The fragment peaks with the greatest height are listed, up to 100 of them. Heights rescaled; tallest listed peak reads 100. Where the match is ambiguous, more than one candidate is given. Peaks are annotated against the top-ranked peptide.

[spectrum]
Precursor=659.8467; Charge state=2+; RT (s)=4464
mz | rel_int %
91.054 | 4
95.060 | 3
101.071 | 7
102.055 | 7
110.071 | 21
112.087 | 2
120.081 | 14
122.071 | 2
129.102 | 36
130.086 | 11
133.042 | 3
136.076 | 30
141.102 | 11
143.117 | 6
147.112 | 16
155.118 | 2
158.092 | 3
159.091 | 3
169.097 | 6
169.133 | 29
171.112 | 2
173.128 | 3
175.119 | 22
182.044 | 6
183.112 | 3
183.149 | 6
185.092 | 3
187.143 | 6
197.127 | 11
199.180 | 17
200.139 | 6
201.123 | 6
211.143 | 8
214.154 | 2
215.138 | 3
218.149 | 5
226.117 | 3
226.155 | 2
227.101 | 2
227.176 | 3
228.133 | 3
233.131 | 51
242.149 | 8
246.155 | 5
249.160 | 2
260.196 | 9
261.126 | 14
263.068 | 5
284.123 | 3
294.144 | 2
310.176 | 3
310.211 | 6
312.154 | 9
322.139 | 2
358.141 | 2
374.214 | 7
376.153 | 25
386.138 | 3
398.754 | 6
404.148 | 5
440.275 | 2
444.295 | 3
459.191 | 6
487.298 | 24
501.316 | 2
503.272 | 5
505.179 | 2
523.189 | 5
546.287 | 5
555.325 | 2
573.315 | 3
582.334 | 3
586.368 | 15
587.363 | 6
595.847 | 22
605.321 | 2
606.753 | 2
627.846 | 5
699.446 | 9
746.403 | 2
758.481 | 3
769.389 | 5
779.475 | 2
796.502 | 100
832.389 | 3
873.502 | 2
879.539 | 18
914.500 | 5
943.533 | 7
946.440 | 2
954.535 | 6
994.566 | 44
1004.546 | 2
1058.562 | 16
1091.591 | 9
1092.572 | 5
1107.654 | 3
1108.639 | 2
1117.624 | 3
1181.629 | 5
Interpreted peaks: y1 175.119, y2 246.155, y3 374.214, y4 487.298, y5 586.368, y6 699.446, y7 796.502, y7++ 398.754, y8 943.533, y9 1058.562, b2 261.126, b3 376.153, b4 523.189, b7 832.389, y1-NH3 158.092, y7-NH3 779.475, y8-CH4SO 879.539, y9-CH4SO 994.566, y10-CH4SO 1107.654, b2-CH4SO 197.127, b3-CH4SO 312.154, b3-H2O 358.141, b4-CH4SO 459.191, b4-H2O 505.179, a2 233.131, prec-CH4SO++ 627.846, internal-PLV 310.211, imm Q 101.071, imm R-NH3 112.087
Best match: M[Oxidation]IDM[Oxidation]PLVLQAR
Match probability: 99%
Next best: none
Modifications: oxidation on M1 and oxidation on M4
Bond coverage: 9 of 10
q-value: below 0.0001
Species: Mytilus edulis
Order not shown by the fragments: M1-I2

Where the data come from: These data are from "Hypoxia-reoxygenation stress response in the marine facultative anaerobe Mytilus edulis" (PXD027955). Sample from Mytilus edulis. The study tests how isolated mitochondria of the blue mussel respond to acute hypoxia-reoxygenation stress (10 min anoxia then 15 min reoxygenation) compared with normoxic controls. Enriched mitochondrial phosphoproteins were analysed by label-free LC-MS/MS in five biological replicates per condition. Experimental condition: material: digestive gland mitochondria; extract: phosphoprotein enrichment; treatment: hypoxia-reoxygenation (10 min anoxia, 15 min reoxygenation). Protein cleavage by trypsin. Tandem mass spectra were obtained on Q Exactive.